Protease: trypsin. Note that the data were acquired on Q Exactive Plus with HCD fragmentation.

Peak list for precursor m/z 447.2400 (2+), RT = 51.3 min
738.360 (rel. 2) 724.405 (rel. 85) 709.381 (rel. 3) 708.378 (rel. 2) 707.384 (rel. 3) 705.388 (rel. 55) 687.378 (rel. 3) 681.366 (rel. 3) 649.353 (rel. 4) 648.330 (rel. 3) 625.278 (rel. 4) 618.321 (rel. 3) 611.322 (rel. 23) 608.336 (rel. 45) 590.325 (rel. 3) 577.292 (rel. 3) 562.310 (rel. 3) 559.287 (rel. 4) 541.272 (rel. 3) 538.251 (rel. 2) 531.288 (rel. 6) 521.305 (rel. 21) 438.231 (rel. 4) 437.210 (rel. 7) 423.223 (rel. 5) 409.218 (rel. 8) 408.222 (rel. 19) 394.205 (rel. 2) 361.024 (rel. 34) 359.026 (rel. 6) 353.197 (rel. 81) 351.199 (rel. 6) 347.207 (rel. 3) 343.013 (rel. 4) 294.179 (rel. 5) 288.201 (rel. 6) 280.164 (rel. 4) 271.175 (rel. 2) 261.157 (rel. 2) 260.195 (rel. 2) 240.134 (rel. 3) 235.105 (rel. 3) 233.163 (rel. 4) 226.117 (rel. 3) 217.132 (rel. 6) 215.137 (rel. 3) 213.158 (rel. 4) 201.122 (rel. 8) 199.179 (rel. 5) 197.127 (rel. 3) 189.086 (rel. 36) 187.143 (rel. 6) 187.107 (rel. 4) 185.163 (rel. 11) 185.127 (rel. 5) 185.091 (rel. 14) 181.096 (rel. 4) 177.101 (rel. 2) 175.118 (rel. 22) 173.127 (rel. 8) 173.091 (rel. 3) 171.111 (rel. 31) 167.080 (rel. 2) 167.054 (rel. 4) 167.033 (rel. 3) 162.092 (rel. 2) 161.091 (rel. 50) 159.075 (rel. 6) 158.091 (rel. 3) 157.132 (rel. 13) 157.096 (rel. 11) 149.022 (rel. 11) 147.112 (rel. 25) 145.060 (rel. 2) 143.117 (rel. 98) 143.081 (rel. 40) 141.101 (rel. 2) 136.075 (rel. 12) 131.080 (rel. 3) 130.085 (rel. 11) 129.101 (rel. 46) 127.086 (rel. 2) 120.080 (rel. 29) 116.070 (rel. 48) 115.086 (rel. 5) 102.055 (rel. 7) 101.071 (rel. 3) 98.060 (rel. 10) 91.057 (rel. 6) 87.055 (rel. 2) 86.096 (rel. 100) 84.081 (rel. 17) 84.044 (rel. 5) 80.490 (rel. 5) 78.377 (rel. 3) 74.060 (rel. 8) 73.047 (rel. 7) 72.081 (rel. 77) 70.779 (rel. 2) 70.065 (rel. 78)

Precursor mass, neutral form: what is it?
M = (m/z − 1.00728) × 2 = 892.465 Da.

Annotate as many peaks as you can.
147.112 → y1 +K
294.179 → y2 +F
351.199 → y3 +G
408.222 → y4 +G
521.305 → y5 +L
261.157 → y5(2+)
608.336 → y6 +S
705.388 → y7 +P
353.197 → y7(2+)
189.086 → b2 +ST
129.101 → y1-H2O
130.085 → y1-NH3
590.325 → y6-H2O
687.378 → y7-H2O
161.091 → a2
438.231 → precursor-H2O(2+)
143.117 → int LG-CO
157.096 → int PS-CO
167.080 → int PS-H2O
171.111 → int LG
173.127 → int SL-CO
185.091 → int PS
201.122 → int SL
559.287 → int PSLGGF
70.065 → imm(P)
74.060 → imm(T)
84.081 → imm(K-NH3)
86.096 → imm(L/I)
120.080 → imm(F)
162.092 → a2 M+1

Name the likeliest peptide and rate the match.
STPSLGGFK
Confidence: secure, 99%

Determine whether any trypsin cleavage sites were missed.
No missed cleavages.

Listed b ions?
b2.